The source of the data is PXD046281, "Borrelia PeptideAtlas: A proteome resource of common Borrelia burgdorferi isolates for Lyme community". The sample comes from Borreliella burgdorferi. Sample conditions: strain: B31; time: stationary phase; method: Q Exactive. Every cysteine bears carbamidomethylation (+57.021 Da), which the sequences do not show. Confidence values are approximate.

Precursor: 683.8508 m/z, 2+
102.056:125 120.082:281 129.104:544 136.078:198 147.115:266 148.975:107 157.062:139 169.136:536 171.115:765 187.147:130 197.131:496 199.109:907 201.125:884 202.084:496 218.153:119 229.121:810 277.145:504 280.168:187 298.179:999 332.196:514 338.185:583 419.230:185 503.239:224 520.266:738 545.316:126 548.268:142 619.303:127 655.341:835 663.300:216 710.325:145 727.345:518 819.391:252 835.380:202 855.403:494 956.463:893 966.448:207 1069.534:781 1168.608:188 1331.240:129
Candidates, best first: not identified
Measured neutral mass: 1365.687 Da